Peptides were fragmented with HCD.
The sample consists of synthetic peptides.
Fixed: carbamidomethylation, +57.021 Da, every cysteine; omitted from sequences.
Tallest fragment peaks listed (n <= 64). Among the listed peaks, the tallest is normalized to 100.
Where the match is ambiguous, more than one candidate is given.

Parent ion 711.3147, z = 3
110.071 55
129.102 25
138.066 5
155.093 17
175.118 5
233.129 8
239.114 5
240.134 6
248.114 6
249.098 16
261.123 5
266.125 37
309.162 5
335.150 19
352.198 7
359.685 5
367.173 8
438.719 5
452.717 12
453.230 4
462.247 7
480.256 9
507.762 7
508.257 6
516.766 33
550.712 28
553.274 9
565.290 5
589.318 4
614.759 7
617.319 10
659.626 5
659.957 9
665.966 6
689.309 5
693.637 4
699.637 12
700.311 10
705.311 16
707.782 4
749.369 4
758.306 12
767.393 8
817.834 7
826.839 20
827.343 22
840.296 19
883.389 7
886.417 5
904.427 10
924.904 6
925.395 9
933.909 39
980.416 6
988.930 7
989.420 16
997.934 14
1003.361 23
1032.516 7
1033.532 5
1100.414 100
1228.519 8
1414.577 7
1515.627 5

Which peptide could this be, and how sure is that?
HQTIHTGEKPYECSECR
Certainty: 0.99

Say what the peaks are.
175.118 -> y1 | 335.150 -> y2 | 840.296 -> y6 | 1003.361 -> y7 | 1100.414 -> y8 | 550.712 -> y8^2 | 1228.519 -> y9 | 614.759 -> y9^2 | 1414.577 -> y11 | 707.782 -> y11^2 | 1515.627 -> y12 | 758.306 -> y12^2 | 826.839 -> y13^2 | 883.389 -> y14^2 | 933.909 -> y15^2 | 997.934 -> y16^2 | 266.125 -> b2 | 367.173 -> b3 | 480.256 -> b4 | 617.319 -> b5 | 309.162 -> b5^2 | 359.685 -> b6^2 | 904.427 -> b8 | 452.717 -> b8^2 | 1032.516 -> b9 | 516.766 -> b9^2 | 565.290 -> b10^2 | 817.834 -> y13-H2O^2 | 924.904 -> y15-H2O^2 | 925.395 -> y15-NH3^2 | 988.930 -> y16-H2O^2 | 989.420 -> y16-NH3^2 | 248.114 -> b2-H2O | 249.098 -> b2-NH3 | 462.247 -> b4-H2O | 886.417 -> b8-H2O | 507.762 -> b9-H2O^2 | 508.257 -> b9-NH3^2 | 589.318 -> a5 | 705.311 -> precursor-H2O^3 | 233.129 -> int. PY-CO | 239.114 -> int. HT | 261.123 -> int. PY | 352.198 -> int. TIH | 110.071 -> imm(H) | 827.343 -> y13^2 iso1

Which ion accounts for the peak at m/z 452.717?
Peak at m/z 452.717, assigned b8^2: the first 8 residues (HQTIHTGE), charge 2+.

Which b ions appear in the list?
b2, b3, b4, b5, b6, b8, b9 and b10.